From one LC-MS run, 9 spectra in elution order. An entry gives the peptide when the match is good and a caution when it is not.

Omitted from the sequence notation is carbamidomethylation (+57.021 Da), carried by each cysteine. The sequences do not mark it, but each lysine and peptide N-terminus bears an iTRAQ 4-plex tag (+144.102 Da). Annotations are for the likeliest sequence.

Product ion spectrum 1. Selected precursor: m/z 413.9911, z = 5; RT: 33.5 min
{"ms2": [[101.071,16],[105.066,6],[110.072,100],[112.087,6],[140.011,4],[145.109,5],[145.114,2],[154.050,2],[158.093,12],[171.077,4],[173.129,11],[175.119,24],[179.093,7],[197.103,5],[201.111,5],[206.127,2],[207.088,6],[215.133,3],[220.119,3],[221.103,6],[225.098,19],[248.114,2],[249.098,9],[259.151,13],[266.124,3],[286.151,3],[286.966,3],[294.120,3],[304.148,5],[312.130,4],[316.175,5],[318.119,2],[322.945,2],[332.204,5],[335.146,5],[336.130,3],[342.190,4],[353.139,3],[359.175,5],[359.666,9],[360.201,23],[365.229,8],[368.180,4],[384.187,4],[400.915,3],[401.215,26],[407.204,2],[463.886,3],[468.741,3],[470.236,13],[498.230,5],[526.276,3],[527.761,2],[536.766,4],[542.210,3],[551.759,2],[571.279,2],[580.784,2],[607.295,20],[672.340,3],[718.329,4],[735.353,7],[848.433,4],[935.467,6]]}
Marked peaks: 101.071 -> immonium Q; 110.072 -> immonium H; 112.087 -> immonium R-NH3; 145.109 -> whole tag; 158.093 -> y1-NH3; 175.119 -> y1; 197.103 -> HS-CO internal; 201.111 -> y3^2; 207.088 -> HS-H2O internal; 225.098 -> HS internal; 259.151 -> b1; 266.124 -> QH internal; 286.151 -> y2-H2O; 294.120 -> SHS-H2O internal; 304.148 -> y5-H3PO4^2; 312.130 -> SHS internal; 332.204 -> a2; 342.190 -> b2-H2O; 353.139 -> y5^2; 360.201 -> b2; 368.180 -> y6-H3PO4^2; 384.187 -> y3-NH3; 401.215 -> y3; 470.236 -> y4-H3PO4; 526.276 -> b4-H2O; 536.766 -> y9-H3PO4^2; 551.759 -> b9-H2O^2; 607.295 -> y5-H3PO4; 672.340 -> b5; 735.353 -> y6-H3PO4; 848.433 -> y7-H3PO4; 935.467 -> y8-H3PO4
Top candidate: NTPSQHSHSIQHS[Phospho]PER, very high
Modifications: phosphorylation on S13
Calculated monoisotopic mass: 2064.9249 Da
Error: -2.8 ppm

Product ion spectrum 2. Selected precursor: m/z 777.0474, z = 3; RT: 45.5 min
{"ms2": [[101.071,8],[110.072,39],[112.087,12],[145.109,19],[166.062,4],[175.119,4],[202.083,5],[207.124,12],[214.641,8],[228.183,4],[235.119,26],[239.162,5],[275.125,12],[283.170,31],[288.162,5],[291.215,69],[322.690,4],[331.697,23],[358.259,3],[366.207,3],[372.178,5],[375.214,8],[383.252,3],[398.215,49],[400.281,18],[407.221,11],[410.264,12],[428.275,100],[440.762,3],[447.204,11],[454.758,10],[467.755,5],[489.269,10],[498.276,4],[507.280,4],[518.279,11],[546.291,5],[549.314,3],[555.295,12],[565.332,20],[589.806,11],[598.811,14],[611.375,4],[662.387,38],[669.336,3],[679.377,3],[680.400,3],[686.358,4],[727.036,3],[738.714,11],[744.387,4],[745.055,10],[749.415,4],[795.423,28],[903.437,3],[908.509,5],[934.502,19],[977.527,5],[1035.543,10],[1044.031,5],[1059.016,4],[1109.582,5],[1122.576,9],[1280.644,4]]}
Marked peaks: 101.071 -> immonium Q; 110.072 -> immonium H; 112.087 -> immonium R-NH3; 145.109 -> whole tag; 202.083 -> SN internal; 207.124 -> PH-CO internal; 214.641 -> y2^2; 235.119 -> PH internal; 275.125 -> HH internal; 283.170 -> y3^2; 291.215 -> y1; 331.697 -> y4^2; 366.207 -> y5-H2O^2; 372.178 -> PHH internal; 375.214 -> y5^2; 383.252 -> b2-NH3; 398.215 -> b6-H3PO4^2; 400.281 -> b2; 410.264 -> y2-H2O; 428.275 -> y2; 447.204 -> b6^2; 454.758 -> b7-H3PO4^2; 467.755 -> y7^2; 498.276 -> b8-H3PO4^2; 518.279 -> y8^2; 555.295 -> b9-H3PO4^2; 565.332 -> y3; 598.811 -> b10-H3PO4^2; 611.375 -> b4; 662.387 -> y4; 680.400 -> b5-H3PO4; 744.387 -> prec-H3PO4^3; 749.415 -> y5; 795.423 -> b6-H3PO4; 908.509 -> b7-H3PO4; 934.502 -> y7; 1035.543 -> y8; 1109.582 -> b9-H3PO4; 1122.576 -> y9
Top candidate: VRPNS[Phospho]DLSNSTGQSPHHK, very high
Modifications: phosphorylation on S5
Calculated monoisotopic mass: 2328.1216 Da
Error: -0.5 ppm

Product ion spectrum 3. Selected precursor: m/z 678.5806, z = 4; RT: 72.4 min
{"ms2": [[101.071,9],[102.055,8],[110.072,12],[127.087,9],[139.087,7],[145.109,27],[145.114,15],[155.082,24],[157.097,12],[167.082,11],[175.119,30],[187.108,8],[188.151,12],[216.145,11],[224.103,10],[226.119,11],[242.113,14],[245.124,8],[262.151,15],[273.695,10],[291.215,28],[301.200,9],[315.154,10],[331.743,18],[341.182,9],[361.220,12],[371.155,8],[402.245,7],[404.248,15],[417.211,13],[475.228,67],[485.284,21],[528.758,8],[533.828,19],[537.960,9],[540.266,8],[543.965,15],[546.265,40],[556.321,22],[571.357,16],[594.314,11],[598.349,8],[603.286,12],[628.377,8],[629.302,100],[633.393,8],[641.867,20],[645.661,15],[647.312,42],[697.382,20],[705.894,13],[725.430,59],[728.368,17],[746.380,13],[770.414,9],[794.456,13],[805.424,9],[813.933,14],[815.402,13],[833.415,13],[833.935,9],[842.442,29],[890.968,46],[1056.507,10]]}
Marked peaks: 101.071 -> immonium Q; 102.055 -> immonium E; 127.087 -> PG-CO internal; 145.109 -> whole tag; 155.082 -> PG internal; 175.119 -> y1; 187.108 -> VS internal; 224.103 -> SPG-H2O internal; 242.113 -> SPG internal; 245.124 -> y2-NH3; 262.151 -> y2; 341.182 -> VSPG internal; 361.220 -> y3; 371.155 -> PGSE internal; 402.245 -> EK internal; 475.228 -> b3; 533.828 -> y9-H3PO4^2; 546.265 -> b4; 571.357 -> y5; 598.349 -> y10-H3PO4^2; 628.377 -> y6; 629.302 -> b5-H2O; 641.867 -> y11-H3PO4^2; 647.312 -> b5; 705.894 -> y12-H3PO4^2; 725.430 -> y7; 728.368 -> b6-H2O; 746.380 -> b6; 770.414 -> y13-H3PO4^2; 794.456 -> y8-H3PO4; 813.933 -> y14-H3PO4^2; 815.402 -> b7-H2O; 833.415 -> b7; 842.442 -> y15-H3PO4^2; 890.968 -> y16-H3PO4^2; 1056.507 -> b10-H2O
Top candidate: SQDATVSPGSEQSEKS[Phospho]PGPIVSR, very high
Modifications: phosphorylation on S16
Calculated monoisotopic mass: 2710.3055 Da
Error: -4.5 ppm

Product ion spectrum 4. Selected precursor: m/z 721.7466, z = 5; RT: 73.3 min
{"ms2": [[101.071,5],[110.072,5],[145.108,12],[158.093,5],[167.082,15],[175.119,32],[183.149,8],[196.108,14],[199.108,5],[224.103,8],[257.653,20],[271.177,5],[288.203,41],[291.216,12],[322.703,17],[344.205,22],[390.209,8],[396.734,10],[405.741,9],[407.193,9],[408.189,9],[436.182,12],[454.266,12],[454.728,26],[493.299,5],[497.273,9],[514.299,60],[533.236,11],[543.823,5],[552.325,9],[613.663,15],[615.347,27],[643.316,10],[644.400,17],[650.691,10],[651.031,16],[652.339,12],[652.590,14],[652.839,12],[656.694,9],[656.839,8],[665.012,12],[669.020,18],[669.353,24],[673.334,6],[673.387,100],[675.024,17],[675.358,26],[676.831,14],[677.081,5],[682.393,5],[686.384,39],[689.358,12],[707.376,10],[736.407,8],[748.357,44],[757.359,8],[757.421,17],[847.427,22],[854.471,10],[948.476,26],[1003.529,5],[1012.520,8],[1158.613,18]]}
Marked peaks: 101.071 -> immonium Q; 145.108 -> whole tag; 158.093 -> y1-NH3; 175.119 -> y1; 257.653 -> y4^2; 271.177 -> y2-NH3; 288.203 -> y2; 344.205 -> b2; 407.193 -> PPPD internal; 497.273 -> y4-NH3; 514.299 -> y4; 615.347 -> y5; 643.316 -> b5; 669.353 -> y6-NH3; 686.384 -> y6; 757.359 -> b6; 757.421 -> y7; 854.471 -> y8
Top candidate: AQPSDNAPEKGNKSPS[Phospho]PPPDGS[Phospho]PAATPEIR, very low; alternatively AQPSDNAPEKGNKS[Phospho]PSPPPDGS[Phospho]PAATPEIR, very low; alternatively AQPSDNAPEKGNKS[Phospho]PS[Phospho]PPPDGSPAATPEIR, very low

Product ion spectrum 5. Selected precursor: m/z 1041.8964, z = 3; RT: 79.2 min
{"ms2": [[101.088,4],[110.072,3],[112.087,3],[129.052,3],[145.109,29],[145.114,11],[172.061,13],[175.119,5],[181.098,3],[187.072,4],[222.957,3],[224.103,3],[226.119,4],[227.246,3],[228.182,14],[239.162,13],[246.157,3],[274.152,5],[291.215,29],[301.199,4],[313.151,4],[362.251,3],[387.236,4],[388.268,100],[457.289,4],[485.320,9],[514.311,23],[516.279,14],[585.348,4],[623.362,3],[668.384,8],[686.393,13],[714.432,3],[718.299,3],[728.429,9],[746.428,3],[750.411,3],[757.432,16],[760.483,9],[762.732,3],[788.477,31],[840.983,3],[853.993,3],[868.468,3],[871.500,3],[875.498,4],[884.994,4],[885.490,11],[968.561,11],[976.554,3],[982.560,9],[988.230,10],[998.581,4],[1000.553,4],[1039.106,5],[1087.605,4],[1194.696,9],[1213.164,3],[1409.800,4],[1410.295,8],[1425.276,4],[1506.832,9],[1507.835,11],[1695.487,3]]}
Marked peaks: 145.109 -> whole tag; 226.119 -> PQ internal; 246.157 -> a1; 274.152 -> b1; 291.215 -> y1; 313.151 -> PQS internal; 387.236 -> b2; 388.268 -> y2; 457.289 -> y3-H3PO4; 514.311 -> y4-H3PO4; 516.279 -> b3; 585.348 -> y5-H3PO4; 686.393 -> y6-H3PO4; 757.432 -> y7-H3PO4; 760.483 -> a4; 788.477 -> b4; 885.490 -> y8-H3PO4; 968.561 -> b6-CH4SO; 998.581 -> y9-H3PO4; 1194.696 -> y11-H3PO4; 1409.800 -> y13-H3PO4; 1506.832 -> y14-H3PO4; 1507.835 -> y14-H3PO4+i
Top candidate: ELEKPM[Oxidation]QSKPQSPVIQATAGS[Phospho]PK, very high
Modifications: oxidation on M6 and phosphorylation on S21
Calculated monoisotopic mass: 3122.6534 Da
Error: +4.5 ppm

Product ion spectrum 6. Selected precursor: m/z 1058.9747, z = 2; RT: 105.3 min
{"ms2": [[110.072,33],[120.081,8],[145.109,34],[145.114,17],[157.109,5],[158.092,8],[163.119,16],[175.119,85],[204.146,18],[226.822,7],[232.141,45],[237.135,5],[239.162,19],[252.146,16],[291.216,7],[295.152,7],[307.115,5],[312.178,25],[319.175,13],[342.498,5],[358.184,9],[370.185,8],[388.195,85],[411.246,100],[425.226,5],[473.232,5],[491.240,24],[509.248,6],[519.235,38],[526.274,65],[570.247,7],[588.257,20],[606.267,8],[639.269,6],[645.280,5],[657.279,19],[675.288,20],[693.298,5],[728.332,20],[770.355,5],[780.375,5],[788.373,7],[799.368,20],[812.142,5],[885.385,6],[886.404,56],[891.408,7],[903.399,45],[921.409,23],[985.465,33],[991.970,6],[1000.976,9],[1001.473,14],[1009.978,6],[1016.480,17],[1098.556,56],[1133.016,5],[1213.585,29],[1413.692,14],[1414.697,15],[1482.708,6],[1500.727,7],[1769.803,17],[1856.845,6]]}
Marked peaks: 110.072 -> immonium H; 145.109 -> whole tag; 157.109 -> y1-H2O; 158.092 -> y1-NH3; 175.119 -> y1; 204.146 -> a1; 232.141 -> b1; 237.135 -> VH internal; 295.152 -> y2-NH3; 312.178 -> y2; 319.175 -> b2; 388.195 -> b3-H3PO4; 411.246 -> y3; 509.248 -> y4-NH3; 519.235 -> b4-H3PO4; 526.274 -> y4; 606.267 -> b5-H3PO4; 693.298 -> b6-H3PO4; 728.332 -> y6; 799.368 -> y7; 886.404 -> y8; 921.409 -> b8-H3PO4; 985.465 -> y9; 1009.978 -> prec-H3PO4^2; 1098.556 -> y10; 1213.585 -> y11; 1413.692 -> y13; 1414.697 -> y13+i; 1482.708 -> y14-H2O; 1500.727 -> y14
Top candidate: SSS[Phospho]MSSIDLVSASDDVHR, high; alternatively SSSMS[Phospho]SIDLVSASDDVHR, very low
Modifications: phosphorylation on S3
Calculated monoisotopic mass: 2115.9266 Da
Error: +3.9 ppm

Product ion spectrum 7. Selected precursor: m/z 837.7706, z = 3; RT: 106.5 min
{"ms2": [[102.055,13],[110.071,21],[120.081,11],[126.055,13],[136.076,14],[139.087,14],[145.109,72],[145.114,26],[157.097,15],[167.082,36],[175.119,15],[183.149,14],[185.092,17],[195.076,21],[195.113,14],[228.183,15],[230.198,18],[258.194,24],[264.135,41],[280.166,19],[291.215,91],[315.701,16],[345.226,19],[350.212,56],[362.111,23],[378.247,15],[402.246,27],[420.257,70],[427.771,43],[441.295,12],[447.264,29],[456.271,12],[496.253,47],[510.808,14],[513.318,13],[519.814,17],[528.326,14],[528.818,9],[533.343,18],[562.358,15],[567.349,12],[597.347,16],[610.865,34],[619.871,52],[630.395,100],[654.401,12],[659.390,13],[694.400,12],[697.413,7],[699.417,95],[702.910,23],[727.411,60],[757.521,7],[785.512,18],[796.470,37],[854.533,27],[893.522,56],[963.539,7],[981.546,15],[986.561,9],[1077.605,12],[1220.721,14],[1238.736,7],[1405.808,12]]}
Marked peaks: 102.055 -> immonium E; 145.109 -> whole tag; 157.097 -> SP-CO internal; 167.082 -> SP-H2O internal; 185.092 -> SP internal; 195.113 -> PP internal; 230.198 -> a1; 258.194 -> b1; 291.215 -> y1; 315.701 -> y4^2; 345.226 -> b2; 350.212 -> y5-H3PO4^2; 362.111 -> PPS[Phospho] internal; 402.246 -> y2-H2O; 420.257 -> y2; 427.771 -> b6-H3PO4^2; 441.295 -> PAK internal; 447.264 -> y7-H3PO4^2; 496.253 -> y7^2; 513.318 -> b4; 519.814 -> b8-H3PO4^2; 528.326 -> SPAK internal; 533.343 -> y3; 619.871 -> b10-H3PO4^2; 630.395 -> y4; 699.417 -> y5-H3PO4; 757.521 -> a5; 785.512 -> b5; 796.470 -> y6-H3PO4; 854.533 -> b6-H3PO4; 893.522 -> y7-H3PO4; 1077.605 -> y9-H3PO4; 1238.736 -> b10-H3PO4
Top candidate: LSPAKS[Phospho]PSLSPSPPS[Phospho]PIEK, high
Modifications: phosphorylation on S6 and phosphorylation on S15
Calculated monoisotopic mass: 2510.2800 Da
Error: +4.0 ppm

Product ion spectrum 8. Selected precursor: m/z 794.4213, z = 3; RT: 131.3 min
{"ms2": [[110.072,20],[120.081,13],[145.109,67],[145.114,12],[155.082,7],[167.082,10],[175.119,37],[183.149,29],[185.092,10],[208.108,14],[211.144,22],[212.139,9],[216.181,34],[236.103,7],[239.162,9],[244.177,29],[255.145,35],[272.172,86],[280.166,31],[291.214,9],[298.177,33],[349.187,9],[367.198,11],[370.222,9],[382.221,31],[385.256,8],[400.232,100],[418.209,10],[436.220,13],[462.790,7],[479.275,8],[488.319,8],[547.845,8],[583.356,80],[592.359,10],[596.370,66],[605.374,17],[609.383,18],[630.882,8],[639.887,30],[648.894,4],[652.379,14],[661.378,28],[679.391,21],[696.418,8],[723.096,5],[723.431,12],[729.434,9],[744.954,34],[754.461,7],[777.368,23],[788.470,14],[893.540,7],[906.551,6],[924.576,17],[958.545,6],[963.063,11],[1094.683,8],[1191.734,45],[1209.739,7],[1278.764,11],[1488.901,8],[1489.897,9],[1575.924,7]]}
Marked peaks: 145.109 -> whole tag; 155.082 -> PG internal; 167.082 -> SP-H2O internal; 175.119 -> y1; 183.149 -> PL-CO internal; 185.092 -> SP internal; 211.144 -> PL internal; 216.181 -> a1; 244.177 -> b1; 255.145 -> y2-NH3; 272.172 -> y2; 280.166 -> PLS-H2O internal; 298.177 -> PLS internal; 385.256 -> y3; 400.232 -> b3-H3PO4; 462.790 -> y7-H3PO4^2; 547.845 -> y9-H3PO4^2; 583.356 -> y5; 596.370 -> y10-H3PO4^2; 639.887 -> y11-H3PO4^2; 652.379 -> y6-H3PO4; 744.954 -> y13-H3PO4^2; 777.368 -> b6-H2O; 788.470 -> y14-H3PO4^2; 893.540 -> y16-H3PO4^2; 924.576 -> y7-H3PO4; 1094.683 -> y9-H3PO4; 1191.734 -> y10-H3PO4; 1278.764 -> y11-H3PO4; 1488.901 -> y13-H3PO4; 1489.897 -> y13-H3PO4+i; 1575.924 -> y14-H3PO4
Top candidate: VSS[Phospho]PLSPLSPGIKS[Phospho]PTIPR, high; alternatively VS[Phospho]SPLSPLSPGIKS[Phospho]PTIPR, very low
Modifications: phosphorylation on S3 and phosphorylation on S14
Calculated monoisotopic mass: 2380.2412 Da
Error: +0.4 ppm

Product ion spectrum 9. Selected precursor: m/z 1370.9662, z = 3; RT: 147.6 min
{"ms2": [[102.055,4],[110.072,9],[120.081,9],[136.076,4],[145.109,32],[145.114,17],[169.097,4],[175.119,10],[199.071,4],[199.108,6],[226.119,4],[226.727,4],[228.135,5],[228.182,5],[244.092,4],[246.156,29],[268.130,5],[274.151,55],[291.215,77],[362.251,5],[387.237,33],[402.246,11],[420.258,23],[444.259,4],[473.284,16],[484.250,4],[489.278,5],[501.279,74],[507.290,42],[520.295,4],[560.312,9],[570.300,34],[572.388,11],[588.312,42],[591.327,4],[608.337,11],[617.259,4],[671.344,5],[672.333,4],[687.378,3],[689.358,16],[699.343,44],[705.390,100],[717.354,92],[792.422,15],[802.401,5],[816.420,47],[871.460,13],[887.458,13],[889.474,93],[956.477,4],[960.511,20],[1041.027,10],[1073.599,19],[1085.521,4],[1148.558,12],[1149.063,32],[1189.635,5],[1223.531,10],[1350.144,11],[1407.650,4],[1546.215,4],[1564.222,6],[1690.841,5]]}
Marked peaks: 102.055 -> immonium E; 120.081 -> immonium F; 145.109 -> whole tag; 169.097 -> AP internal; 199.108 -> PT internal; 226.119 -> PQ internal; 228.135 -> LN internal; 246.156 -> a1; 274.151 -> b1; 291.215 -> y1; 387.237 -> b2; 402.246 -> y2-H2O; 420.258 -> y2; 473.284 -> a3; 484.250 -> b3-NH3; 489.278 -> y3-H2O; 501.279 -> b3; 507.290 -> y3; 570.300 -> b4-H2O; 588.312 -> b4; 608.337 -> y4; 617.259 -> PQFED internal; 687.378 -> y5-H2O; 689.358 -> a5; 699.343 -> b5-H2O; 705.390 -> y5; 717.354 -> b5; 792.422 -> y6; 816.420 -> b6; 871.460 -> y7-H2O; 887.458 -> b7; 889.474 -> y7; 956.477 -> b8-H3PO4; 960.511 -> y8; 1073.599 -> y9; 1085.521 -> b9-H3PO4; 1148.558 -> y19^2
Top candidate: ELNSEVAS[Phospho]ETESTVDSEFSRPQFEDLAPSPTSEK, low; alternatively ELNSEVASETES[Phospho]TVDSEFSRPQFEDLAPSPTSEK, very low; alternatively ELNSEVASET[Phospho]ESTVDSEFSRPQFEDLAPSPTSEK, very low; alternatively ELNSEVASETEST[Phospho]VDSEFSRPQFEDLAPSPTSEK, very low

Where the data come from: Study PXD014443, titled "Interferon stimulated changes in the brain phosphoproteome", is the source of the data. The sample was obtained from Mus musculus. Recorded for this sample: material: primary astrocytes; extract: singly phosphorylated peptides; fraction: 2. Digestion protease: trypsin. The data come from Q Exactive.